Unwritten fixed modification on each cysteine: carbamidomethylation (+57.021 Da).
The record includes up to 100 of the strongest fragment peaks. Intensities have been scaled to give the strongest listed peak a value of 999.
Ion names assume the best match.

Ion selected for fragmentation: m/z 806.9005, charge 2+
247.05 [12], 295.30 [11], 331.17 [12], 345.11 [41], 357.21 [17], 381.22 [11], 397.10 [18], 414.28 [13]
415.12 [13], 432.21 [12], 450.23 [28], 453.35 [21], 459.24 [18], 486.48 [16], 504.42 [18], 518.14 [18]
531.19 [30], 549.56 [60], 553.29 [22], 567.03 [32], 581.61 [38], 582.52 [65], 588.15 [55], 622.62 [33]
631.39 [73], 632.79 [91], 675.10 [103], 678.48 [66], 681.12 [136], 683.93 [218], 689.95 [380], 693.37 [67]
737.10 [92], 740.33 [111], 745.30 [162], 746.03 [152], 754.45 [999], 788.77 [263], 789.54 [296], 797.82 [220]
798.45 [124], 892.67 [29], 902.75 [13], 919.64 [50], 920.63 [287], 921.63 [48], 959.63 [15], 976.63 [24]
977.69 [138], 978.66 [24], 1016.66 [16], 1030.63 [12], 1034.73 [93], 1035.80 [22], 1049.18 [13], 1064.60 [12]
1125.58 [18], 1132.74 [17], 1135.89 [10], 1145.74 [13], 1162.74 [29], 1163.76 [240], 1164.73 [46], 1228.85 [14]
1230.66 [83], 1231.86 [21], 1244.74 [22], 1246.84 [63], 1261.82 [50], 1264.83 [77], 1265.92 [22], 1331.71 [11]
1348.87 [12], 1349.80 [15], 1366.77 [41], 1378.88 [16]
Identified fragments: y4 (450.23), y7 (693.37), y11 (1230.66), y12 (1366.77), y12++ (683.93), b4 (549.56), b5 (678.48), b7 (920.63), b8 (977.69), b9 (1034.73), b10 (1163.76), b10++ (582.52), b11 (1264.83), b12++ (689.95), b13++ (754.45), y12-H2O++ (675.10), b6-H2O (789.54), b11-H2O (1246.84), b12-H2O++ (681.12), a7 (892.67), precursor-H2O++ (797.82), b7 13C (921.63), b8 13C (978.66), b9 13C (1035.80), b10 13C (1164.73), y11 13C (1231.86), b11 13C (1265.92)
Plausible peptides:
#1 FVK(+8)R(+10)EELGGETNES: 99%
Mods: a heavy SILAC label on K3 and a heavy SILAC label on R4 | Formula: C55[13C]12H107N13[15N]6O26 | Theoretical neutral mass: 1611.7859 Da | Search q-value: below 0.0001 | Protein: Large ribosomal subunit protein uL16 (rplP, A6QJ85) | Protein's organism: Staphylococcus aureus

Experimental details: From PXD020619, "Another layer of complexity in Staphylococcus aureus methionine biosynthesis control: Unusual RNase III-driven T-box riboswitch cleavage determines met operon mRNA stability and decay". Sample species: Staphylococcus aureus subsp. aureus str. Newman. Sample conditions: strain: Newman; material: cells; medium: chemically defined medium without methionine; treatment: methionine addition after methionine deprivation; dose: 10 mM methionine. Enzyme: trypsin. Fragment m/z values are accurate only to about 0.5.